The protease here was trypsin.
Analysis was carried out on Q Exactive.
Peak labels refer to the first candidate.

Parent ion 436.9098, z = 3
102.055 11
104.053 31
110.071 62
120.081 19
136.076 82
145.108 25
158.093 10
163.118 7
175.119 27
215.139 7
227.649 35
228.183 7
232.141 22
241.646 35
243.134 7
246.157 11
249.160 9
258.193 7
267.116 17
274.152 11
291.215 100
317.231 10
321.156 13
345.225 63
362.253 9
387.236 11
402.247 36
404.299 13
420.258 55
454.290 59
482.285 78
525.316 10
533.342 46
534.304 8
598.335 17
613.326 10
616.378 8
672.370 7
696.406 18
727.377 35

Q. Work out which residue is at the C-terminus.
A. Lysine, i.e. K.

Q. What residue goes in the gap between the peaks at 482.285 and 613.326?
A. Subtraction gives 131.041, which matches the residue mass of methionine (M) (131.040).

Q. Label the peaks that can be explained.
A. 102.055 immonium E, 104.053 immonium M, 110.071 immonium H, 136.076 immonium Y, 145.108 whole tag, 215.139 internal-LE-CO, 232.141 b1, 241.646 b3++, 243.134 internal-LE, 291.215 y1, 317.231 a2, 345.225 b2, 402.247 y2-H2O, 420.258 y2, 454.290 a3, 482.285 b3, 533.342 y3, 613.326 b4, 696.406 y4

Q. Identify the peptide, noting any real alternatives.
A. [+144.1021]-SLHMYLEK[+144.1021] (very high)

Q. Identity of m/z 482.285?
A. You are looking at b3 at m/z 482.285, which corresponds to the first 3 residues (SLH), charge 1+.

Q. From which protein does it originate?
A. Enoyl-CoA delta isomerase 1, mitochondrial (Eci1, P42125), residues 276 to 283.

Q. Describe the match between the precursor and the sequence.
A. A theoretical m/z of 436.9123 puts the error at -5.8 ppm.

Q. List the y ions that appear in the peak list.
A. y1, y2, y3 and y4.